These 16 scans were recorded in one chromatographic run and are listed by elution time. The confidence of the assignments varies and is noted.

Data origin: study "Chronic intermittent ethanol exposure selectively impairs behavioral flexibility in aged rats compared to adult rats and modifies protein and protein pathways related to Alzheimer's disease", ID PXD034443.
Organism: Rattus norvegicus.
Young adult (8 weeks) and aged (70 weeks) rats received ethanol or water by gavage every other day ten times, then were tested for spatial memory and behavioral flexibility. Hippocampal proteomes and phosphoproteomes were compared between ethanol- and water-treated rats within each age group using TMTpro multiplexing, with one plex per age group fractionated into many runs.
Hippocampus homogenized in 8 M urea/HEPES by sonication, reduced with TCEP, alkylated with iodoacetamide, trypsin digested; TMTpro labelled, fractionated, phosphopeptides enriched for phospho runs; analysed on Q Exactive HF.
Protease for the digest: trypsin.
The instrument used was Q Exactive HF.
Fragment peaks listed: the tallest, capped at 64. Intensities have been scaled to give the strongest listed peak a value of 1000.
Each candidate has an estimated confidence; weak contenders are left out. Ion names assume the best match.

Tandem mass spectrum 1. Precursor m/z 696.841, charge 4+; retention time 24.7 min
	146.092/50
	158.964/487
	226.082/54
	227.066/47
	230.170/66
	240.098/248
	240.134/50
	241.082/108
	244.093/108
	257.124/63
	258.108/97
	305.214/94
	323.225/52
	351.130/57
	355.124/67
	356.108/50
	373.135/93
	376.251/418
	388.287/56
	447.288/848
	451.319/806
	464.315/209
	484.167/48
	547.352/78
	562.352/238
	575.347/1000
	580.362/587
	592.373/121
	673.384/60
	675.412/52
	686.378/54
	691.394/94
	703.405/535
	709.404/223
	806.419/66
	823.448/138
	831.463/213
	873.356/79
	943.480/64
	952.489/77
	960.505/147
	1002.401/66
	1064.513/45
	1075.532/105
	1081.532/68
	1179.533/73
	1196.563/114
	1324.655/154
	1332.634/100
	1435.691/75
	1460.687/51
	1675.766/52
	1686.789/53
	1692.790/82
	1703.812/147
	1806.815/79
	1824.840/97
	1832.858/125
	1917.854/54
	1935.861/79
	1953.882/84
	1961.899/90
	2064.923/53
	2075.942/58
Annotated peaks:
- 451.319: y1
- 580.362: y2
- 709.404: y3
- 823.448: y4
- 952.489: y5
- 1081.532: y6
- 1196.563: y7
- 943.480: y10^2+
- 1703.812: b12
- 1832.858: b13
- 1961.899: b14
- 2075.942: b15
- 562.352: y2-H2O
- 691.394: y3-H2O
- 806.419: y4-NH3
- 1064.513: y6-NH3
- 1179.533: y7-NH3
- 1686.789: b12-NH3
- 355.124: int(QED-H2O)
- 373.135: int(QED)
- 305.214: cleaved tag
Top candidate: AAQQQEDQEQK[+304.2071]DEENEEK[+304.2071] (confidence 90%)
Molecular formula: C101[13C]14H184N28[15N]4O47

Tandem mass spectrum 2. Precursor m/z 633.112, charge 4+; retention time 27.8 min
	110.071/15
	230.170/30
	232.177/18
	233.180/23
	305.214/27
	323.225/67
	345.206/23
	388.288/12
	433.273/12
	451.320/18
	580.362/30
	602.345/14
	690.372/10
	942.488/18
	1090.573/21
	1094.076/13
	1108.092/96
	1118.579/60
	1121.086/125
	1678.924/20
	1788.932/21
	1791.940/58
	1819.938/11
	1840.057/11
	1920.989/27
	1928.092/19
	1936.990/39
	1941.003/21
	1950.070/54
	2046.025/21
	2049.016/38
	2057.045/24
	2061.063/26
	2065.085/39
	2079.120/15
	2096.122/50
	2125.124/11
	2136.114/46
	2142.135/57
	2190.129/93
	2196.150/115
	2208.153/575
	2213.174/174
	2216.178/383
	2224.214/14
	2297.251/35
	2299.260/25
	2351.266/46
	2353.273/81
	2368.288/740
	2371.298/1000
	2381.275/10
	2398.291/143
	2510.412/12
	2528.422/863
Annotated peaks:
- 451.320: y1
- 580.362: y2
- 1840.057: y7
- 433.273: b1
- 690.372: b3
- 1950.070: b8
- 2079.120: b9
- 305.214: cleaved tag
Top candidate: [+304.2071]-QQEK[+304.2071]EEK[+304.2071]DEK[+304.2071] with a sodium ion in place of a proton (+21.982 Da); the site is not settled (confidence 40%)

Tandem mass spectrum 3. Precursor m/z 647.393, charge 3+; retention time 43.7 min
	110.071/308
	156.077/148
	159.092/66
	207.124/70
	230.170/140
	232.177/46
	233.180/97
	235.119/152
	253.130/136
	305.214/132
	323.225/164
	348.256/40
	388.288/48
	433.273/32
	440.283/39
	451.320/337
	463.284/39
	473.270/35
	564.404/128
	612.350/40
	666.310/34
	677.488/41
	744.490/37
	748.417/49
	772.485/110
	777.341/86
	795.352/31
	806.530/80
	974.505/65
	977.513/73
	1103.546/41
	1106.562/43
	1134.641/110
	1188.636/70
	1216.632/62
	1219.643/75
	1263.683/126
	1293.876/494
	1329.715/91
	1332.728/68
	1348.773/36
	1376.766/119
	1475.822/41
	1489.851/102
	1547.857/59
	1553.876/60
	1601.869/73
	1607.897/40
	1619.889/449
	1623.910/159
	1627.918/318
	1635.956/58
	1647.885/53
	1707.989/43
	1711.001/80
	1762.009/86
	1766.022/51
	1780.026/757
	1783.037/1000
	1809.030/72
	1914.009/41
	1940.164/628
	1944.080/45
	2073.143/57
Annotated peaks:
- 451.320: y1
- 564.404: y2
- 677.488: y3
- 806.530: y4
- 433.273: b1
- 1134.641: b5
- 1263.683: b6
- 1376.766: b7
- 1489.851: b8
- 1348.773: a7
- 1940.164: precursor
- 305.214: cleaved tag
Top candidate: [+304.2071]-QDGK[+304.2071]D[-18.0106]EIIK[+304.2071] (confidence 20%); or [+304.2071]-QD[-18.0106]GK[+304.2071]DEIIK[+304.2071] (confidence 20%)

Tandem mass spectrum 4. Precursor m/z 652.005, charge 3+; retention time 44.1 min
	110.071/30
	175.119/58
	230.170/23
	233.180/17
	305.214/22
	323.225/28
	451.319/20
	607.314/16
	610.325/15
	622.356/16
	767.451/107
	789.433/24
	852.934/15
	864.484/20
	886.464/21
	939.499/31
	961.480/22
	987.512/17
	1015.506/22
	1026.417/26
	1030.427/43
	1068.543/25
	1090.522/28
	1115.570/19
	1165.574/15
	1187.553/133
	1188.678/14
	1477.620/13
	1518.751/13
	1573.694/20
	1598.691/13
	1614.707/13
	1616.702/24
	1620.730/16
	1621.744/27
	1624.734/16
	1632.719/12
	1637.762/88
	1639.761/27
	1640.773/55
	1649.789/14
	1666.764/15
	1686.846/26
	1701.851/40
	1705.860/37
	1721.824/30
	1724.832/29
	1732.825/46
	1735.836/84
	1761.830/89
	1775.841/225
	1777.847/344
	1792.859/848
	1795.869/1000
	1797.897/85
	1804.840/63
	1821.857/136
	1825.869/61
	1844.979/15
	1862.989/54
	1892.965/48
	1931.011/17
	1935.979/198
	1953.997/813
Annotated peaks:
- 175.119: y1
- 767.451: y3
- 939.499: y5
- 1090.522: y6
- 1518.751: y10
- 622.356: b3
- 864.484: b5
- 1015.506: b6
- 1187.553: b8
- 987.512: a6
- 1953.997: precursor
- 305.214: cleaved tag
Top candidate: [+304.2071]-MSVIEEGDC[+57.0215]K[+304.2071]R and a sodium ion in place of a proton (+21.982 Da), position not fixed by the fragments (confidence 40%)

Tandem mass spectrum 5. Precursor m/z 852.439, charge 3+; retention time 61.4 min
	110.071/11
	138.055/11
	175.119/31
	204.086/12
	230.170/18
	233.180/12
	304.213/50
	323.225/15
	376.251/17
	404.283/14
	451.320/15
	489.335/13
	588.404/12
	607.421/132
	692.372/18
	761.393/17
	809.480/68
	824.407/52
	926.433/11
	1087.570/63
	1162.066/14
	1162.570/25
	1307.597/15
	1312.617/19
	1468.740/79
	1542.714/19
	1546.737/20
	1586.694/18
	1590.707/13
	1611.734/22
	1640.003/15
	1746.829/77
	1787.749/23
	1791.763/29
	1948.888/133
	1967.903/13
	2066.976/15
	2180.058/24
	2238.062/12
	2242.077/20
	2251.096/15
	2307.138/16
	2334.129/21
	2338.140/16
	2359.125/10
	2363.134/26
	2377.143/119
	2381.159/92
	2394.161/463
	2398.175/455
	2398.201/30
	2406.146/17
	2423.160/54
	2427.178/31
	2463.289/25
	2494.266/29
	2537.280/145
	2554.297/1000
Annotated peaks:
- 175.119: y1
- 607.421: y2
- 304.213: y2^2+
- 809.480: y4
- 1087.570: y6
- 1967.903: y14
- 2066.976: y15
- 2180.058: y16
- 376.251: b1
- 489.335: b2
- 588.404: b3
- 1468.740: b11
- 1746.829: b13
- 1948.888: b15
Top candidate: [+304.2071]-ALVAVGEVC[+57.0215]QDYDSDK[+304.2071]R with a sodium ion in place of a proton (+21.982 Da) (unlocalised) (confidence 40%)

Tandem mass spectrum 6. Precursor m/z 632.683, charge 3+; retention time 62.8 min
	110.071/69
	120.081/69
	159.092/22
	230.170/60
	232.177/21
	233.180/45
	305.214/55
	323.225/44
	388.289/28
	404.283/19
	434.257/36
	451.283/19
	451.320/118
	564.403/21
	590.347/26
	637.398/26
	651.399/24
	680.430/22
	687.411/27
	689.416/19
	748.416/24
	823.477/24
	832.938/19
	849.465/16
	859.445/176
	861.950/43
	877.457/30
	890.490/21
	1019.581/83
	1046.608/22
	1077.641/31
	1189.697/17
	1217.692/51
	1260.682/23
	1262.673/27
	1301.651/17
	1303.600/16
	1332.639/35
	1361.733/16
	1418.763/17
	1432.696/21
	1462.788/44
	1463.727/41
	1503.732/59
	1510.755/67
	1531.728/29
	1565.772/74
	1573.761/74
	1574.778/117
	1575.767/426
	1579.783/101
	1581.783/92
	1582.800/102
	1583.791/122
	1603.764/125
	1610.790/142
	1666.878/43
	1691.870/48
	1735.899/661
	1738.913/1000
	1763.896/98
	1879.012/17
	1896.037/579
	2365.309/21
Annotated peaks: -
Top candidate: unknown

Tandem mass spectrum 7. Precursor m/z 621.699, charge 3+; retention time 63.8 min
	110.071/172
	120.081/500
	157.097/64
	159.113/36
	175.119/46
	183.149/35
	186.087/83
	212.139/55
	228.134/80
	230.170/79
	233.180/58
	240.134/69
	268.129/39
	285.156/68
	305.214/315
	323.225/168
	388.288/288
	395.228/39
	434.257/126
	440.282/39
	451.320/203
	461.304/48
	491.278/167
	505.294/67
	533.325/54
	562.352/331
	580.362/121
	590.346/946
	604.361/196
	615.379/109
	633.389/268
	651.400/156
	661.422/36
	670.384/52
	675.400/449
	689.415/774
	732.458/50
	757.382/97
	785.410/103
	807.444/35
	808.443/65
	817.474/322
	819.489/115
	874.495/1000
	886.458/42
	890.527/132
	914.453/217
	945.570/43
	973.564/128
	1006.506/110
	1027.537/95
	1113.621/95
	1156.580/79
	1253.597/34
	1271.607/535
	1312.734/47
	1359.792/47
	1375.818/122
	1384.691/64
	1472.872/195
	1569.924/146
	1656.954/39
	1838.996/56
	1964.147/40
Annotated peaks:
- 451.320: y1
- 580.362: y2
- 651.400: y3
- 819.489: y5
- 890.527: y6
- 434.257: b1
- 491.278: b2
- 590.346: b3
- 689.415: b4
- 817.474: b5
- 874.495: b6
- 973.564: b7
- 1113.621: b9
- 633.389: y3-H2O
- 732.458: y4-H2O
- 562.352: a3
- 661.422: a4
- 945.570: a7
- 157.097: int(GV)
- 186.087: int(QG)
- 228.134: int(VQ)
- 240.134: int(VAS[-18.0106])
- 285.156: int(VQG)
- 305.214: cleaved tag
Top candidate: [+304.2071]-EGVVQGVAS[-18.0106]VAEK[+304.2071] (confidence 35%); or [+304.2071]-EGVVQGVASVAE[-18.0106]K[+304.2071] (confidence 30%)

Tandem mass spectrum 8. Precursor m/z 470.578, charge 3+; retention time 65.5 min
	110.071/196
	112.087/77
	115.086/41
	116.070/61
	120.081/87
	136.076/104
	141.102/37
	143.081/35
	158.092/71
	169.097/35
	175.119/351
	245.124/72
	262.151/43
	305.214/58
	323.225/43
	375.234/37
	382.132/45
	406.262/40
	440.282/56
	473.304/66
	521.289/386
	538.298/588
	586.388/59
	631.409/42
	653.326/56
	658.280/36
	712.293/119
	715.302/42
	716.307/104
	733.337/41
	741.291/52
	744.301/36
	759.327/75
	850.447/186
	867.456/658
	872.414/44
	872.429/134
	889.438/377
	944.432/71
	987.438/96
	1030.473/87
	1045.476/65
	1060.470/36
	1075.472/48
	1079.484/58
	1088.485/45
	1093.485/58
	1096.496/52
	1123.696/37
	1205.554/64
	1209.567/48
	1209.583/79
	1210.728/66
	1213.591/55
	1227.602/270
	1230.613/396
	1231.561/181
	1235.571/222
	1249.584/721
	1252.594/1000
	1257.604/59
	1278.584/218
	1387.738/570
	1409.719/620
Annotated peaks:
- 175.119: y1
- 262.151: y2
- 375.234: y3
- 538.298: y4
- 889.438: y7
- 406.262: b1
- 521.289: b2
- 872.429: b5
- 158.092: y1-NH3
- 245.124: y2-NH3
- 658.280: y5-NH3
- 759.327: y6-NH3
- 872.414: y7-NH3
- 987.438: y8-NH3
- 1409.719: precursor
- 112.087: R-NH3 immonium
- 136.076: Y immonium
- 305.214: cleaved tag
Top candidate: [+304.2071]-TDLTDYLSR plus a sodium ion in place of a proton (+21.982 Da), site not determined (confidence 90%)

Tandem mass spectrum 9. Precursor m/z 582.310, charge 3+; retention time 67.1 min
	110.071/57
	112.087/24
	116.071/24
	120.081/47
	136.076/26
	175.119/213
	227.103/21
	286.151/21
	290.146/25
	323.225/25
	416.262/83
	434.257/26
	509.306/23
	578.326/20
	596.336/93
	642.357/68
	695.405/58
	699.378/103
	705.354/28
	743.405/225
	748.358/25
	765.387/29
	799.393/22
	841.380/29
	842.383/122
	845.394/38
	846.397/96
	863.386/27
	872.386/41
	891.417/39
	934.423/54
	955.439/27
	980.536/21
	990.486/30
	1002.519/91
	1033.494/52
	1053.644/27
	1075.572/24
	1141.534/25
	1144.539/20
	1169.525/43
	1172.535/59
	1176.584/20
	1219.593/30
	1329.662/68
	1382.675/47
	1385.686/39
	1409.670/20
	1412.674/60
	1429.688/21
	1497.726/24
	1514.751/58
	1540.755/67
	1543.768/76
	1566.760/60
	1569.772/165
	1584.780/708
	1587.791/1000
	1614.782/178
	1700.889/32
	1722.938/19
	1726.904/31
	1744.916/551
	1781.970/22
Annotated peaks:
- 175.119: y1
- 416.262: y3
- 642.357: y5
- 743.405: y6
- 509.306: b2
- 596.336: b3
- 695.405: b4
- 1002.519: b7
- 1329.662: b10
- 286.151: y2-NH3
- 863.386: y7-NH3
- 934.423: y8-NH3
- 1033.494: y9-NH3
- 1219.593: y11-NH3
- 578.326: b3-H2O
- 1744.916: precursor
- 112.087: R-NH3 immonium
- 120.081: F immonium
Top candidate: [+304.2071]-GFSVVADTPELQR with a sodium ion in place of a proton (+21.982 Da); the site is not settled (confidence 90%)

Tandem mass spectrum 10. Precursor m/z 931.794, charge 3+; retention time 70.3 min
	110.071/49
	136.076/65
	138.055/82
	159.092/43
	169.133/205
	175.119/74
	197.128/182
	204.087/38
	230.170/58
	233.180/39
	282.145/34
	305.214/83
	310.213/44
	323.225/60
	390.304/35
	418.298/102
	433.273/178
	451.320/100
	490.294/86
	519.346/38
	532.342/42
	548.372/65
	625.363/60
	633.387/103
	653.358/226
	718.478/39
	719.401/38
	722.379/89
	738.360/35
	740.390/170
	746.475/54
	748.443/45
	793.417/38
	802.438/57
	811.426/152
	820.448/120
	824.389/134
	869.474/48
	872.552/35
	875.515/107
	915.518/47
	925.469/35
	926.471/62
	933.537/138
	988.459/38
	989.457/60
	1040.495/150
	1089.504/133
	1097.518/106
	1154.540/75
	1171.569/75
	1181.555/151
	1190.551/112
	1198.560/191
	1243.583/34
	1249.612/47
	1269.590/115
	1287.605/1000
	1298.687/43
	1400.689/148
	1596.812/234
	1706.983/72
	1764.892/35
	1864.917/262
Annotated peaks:
- 175.119: y1
- 824.389: y8
- 433.273: b1
- 490.294: b2
- 653.358: b3
- 740.390: b4
- 811.426: b5
- 925.469: b6
- 1040.495: b7
- 1097.518: b8
- 1198.560: b9
- 722.379: b4-H2O
- 793.417: b5-H2O
- 625.363: a3
- 310.213: int(PVL)
- 136.076: Y immonium
- 305.214: cleaved tag
Top candidate: [+304.2071]-QGYSANN[+0.9840]GTPVLPTTYSSSMSGIR (confidence 85%)
Molecular formula: C113[13C]7H190N30[15N]2O42S

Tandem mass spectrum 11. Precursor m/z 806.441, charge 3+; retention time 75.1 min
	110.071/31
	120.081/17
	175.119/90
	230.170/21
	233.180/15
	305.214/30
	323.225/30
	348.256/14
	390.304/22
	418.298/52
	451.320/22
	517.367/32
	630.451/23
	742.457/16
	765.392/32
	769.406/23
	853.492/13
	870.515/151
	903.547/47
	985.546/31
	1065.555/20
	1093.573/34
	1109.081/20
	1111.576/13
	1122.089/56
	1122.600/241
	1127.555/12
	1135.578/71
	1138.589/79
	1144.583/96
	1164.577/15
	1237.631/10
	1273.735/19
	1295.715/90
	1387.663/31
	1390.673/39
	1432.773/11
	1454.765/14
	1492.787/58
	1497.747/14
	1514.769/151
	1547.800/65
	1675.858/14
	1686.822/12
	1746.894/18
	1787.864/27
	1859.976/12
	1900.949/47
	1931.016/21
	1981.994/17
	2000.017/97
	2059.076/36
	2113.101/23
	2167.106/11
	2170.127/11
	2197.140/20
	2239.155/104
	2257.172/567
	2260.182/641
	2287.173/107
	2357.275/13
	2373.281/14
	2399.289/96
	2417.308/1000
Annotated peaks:
- 175.119: y1
- 742.457: y7
- 870.515: y8
- 985.546: y9
- 1122.600: y10
- 1514.769: y14
- 1686.822: y16
- 1787.864: y17
- 1900.949: y18
- 2000.017: y19
- 418.298: b1
- 517.367: b2
- 630.451: b3
- 903.547: b6
- 1295.715: b10
- 1432.773: b11
- 1547.800: b12
- 1675.858: b13
- 1746.894: b14
- 1859.976: b15
- 1931.016: b16
- 2059.076: b17
- 1065.555: b18^2+
- 853.492: y8-NH3
- 1497.747: y14-NH3
- 1981.994: y19-H2O
- 765.392: b12-H2O^2+
- 2113.101: b18-NH3
- 390.304: a1
- 2417.308: precursor
- 110.071: H immonium
- 305.214: cleaved tag
Top candidate: [+304.2071]-IVITGDAALDHDQALAQAIR + a sodium ion in place of a proton (+21.982 Da) (site open) (confidence 90%)

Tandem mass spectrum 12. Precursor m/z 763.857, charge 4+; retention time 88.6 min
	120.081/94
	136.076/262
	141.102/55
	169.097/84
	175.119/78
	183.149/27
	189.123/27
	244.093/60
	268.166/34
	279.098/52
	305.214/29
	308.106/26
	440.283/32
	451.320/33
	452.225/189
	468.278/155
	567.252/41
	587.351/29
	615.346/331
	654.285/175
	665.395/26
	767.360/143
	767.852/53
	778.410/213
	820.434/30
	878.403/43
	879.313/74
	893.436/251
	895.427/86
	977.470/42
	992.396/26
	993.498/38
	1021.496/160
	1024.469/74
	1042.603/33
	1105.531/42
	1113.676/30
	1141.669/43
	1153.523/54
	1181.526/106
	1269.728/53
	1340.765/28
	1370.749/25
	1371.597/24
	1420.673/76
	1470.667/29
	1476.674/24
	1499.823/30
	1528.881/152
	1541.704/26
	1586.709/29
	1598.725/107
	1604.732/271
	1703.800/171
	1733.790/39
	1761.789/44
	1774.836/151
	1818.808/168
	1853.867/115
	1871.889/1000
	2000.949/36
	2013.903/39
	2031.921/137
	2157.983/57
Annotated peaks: -
Top candidate: not identified

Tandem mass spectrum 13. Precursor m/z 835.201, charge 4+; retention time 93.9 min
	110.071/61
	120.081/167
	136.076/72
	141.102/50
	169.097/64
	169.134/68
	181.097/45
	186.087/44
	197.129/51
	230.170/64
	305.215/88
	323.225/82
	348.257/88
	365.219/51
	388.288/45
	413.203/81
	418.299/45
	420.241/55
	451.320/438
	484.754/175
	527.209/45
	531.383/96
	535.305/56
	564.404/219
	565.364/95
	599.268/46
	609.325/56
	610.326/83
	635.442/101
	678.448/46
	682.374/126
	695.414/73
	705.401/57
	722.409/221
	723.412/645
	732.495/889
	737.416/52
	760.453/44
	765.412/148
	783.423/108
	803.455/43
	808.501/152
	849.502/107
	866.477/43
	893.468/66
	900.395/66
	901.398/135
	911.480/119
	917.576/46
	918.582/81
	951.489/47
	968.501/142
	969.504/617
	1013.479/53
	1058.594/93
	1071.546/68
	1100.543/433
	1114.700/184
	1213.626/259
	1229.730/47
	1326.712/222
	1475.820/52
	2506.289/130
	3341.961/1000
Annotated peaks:
- 451.320: y1
- 564.404: y2
- 635.442: y3
- 732.495: y4
- 917.576: y6
- 535.305: b2
- 682.374: b3
- 783.423: b4
- 911.480: b5
- 968.501: b6
- 765.412: b4-H2O
- 893.468: b5-H2O
- 413.203: int(PTVN[+0.9840])
- 599.268: int(PTVN[+0.9840]GE)
- 120.081: F immonium
- 305.215: cleaved tag
Top candidate: [+304.2071]-TEFTQGMILPTVN[+0.9840]GESVDPVGQPALK[+304.2071] (confidence 25%)

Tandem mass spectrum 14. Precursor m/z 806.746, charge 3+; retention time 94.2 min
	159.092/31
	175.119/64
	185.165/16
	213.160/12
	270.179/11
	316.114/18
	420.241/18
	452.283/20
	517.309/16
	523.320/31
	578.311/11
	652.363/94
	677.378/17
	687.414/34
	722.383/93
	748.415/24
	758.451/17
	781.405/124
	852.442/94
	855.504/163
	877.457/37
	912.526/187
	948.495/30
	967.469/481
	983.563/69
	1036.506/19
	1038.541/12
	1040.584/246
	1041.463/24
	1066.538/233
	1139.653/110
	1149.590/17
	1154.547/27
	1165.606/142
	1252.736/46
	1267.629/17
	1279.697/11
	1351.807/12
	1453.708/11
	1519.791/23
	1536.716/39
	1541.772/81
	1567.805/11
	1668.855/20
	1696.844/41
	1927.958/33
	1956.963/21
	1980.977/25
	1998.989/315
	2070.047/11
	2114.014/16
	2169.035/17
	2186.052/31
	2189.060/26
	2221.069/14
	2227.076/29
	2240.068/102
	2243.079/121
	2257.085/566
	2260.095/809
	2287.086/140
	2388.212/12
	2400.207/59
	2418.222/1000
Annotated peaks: -
Top candidate: no peptide assigned

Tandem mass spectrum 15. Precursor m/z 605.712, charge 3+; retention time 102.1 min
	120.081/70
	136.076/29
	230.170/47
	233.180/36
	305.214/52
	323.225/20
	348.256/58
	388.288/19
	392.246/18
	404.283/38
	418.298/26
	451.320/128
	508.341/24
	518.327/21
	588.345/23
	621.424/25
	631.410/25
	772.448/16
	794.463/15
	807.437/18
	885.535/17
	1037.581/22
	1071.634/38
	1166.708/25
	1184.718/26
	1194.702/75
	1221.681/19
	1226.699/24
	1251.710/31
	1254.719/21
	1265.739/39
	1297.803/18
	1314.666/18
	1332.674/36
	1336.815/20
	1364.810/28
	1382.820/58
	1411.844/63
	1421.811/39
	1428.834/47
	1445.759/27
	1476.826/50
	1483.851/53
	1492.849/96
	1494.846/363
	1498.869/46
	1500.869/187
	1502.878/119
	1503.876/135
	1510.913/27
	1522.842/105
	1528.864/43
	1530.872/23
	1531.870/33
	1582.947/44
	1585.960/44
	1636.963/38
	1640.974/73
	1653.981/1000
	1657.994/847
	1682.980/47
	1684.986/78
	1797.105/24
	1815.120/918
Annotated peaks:
- 451.320: y1
- 621.424: y3
- 772.448: y4
- 885.535: y5
- 1071.634: y7
- 1184.718: y8
- 1297.803: y9
- 1411.844: y10
- 404.283: b1
- 518.327: b2
- 631.410: b3
- 1194.702: b8
- 1265.739: b9
- 1364.810: b10
- 1166.708: y8-H2O
- 1336.815: a10
- 1815.120: precursor
- 305.214: cleaved tag
Top candidate: [+304.2071]-VNLLSVLEAVK[+304.2071] and a sodium ion in place of a proton (+21.982 Da), position not fixed by the fragments (confidence 40%)

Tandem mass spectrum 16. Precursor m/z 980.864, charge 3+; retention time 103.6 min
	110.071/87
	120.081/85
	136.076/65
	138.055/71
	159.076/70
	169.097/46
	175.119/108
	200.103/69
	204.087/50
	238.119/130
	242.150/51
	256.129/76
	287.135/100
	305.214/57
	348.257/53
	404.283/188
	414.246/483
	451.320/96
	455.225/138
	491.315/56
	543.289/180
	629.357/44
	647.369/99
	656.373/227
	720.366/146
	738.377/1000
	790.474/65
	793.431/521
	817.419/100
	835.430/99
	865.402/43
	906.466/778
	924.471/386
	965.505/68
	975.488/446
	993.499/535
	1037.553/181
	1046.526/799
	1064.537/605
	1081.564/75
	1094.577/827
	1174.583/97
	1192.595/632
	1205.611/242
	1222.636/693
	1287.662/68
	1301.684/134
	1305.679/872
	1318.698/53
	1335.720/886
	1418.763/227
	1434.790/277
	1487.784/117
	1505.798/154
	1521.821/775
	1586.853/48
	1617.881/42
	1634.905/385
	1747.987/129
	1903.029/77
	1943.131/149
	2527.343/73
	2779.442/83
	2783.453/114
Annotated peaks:
- 175.119: y1
- 414.246: y4
- 543.289: y5
- 656.373: y6
- 793.431: y7
- 924.471: y8
- 1037.553: y9
- 1094.577: y10
- 1222.636: y11
- 1335.720: y12
- 1434.790: y13
- 1521.821: y14
- 1634.905: y15
- 1747.987: y16
- 404.283: b1
- 491.315: b2
- 738.377: b4
- 835.430: b5
- 906.466: b6
- 993.499: b7
- 1064.537: b8
- 1192.595: b9
- 1305.679: b10
- 1418.763: b11
- 1505.798: b12
- 1903.029: b16
- 1205.611: y11-NH3
- 1318.698: y12-NH3
- 1617.881: y15-NH3
- 720.366: b4-H2O
- 817.419: b5-H2O
- 975.488: b7-H2O
- 1046.526: b8-H2O
- 1174.583: b9-H2O
- 1287.662: b10-H2O
- 1487.784: b12-H2O
- 1586.853: b13-H2O
- 965.505: a7
- 159.076: int(AS)
- 169.097: int(PA)
- 200.103: int(AQ)
- 238.119: int(SPA-H2O)
- 242.150: int(QL)
- 256.129: int(SPA)
- 287.135: int(SAQ)
- 455.225: int(PASAQ)
- 110.071: H immonium
- 305.214: cleaved tag
Top candidate: [+304.2071]-VSC[+57.0215]SPASAQLLSVLQGLMHLEPAAR with an M+1 precursor (confidence 99%)
Molecular formula: C121[13C]7H216N34[15N]2O38S2